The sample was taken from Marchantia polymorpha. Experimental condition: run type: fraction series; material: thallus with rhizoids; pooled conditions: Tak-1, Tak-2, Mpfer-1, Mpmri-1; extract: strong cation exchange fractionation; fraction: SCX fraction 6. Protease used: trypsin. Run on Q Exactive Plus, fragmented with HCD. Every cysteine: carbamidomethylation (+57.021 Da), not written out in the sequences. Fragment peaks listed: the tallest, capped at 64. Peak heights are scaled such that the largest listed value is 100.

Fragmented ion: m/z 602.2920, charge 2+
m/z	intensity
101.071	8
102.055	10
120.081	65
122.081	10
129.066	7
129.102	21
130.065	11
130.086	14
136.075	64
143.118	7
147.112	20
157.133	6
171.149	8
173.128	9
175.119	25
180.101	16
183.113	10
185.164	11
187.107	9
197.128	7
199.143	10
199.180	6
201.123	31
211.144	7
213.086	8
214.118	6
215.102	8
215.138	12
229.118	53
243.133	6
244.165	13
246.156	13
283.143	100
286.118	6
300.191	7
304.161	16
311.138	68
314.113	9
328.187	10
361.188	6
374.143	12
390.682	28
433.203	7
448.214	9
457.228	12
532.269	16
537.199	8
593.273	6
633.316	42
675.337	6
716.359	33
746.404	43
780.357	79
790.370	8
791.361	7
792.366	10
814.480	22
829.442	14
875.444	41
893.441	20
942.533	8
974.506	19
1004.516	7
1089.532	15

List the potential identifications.
FYLPEM[Oxidation]YPK
Conf.: very strong, 99%

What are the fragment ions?
mz,ion
147.112,y1
244.165,y2
780.357,y6
390.682,y6++
893.441,y7
311.138,b2
129.102,y1-H2O
130.086,y1-NH3
716.359,y6-CH4SO
829.442,y7-CH4SO
283.143,a2
211.144,int(LP)
537.199,int(PEM[Oxidation]Y)
102.055,immonium E
120.081,immonium F
136.075,immonium Y

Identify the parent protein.
Hexosyltransferase (AXG93_2584s1220, A0A176VGG5), residues 364 to 372.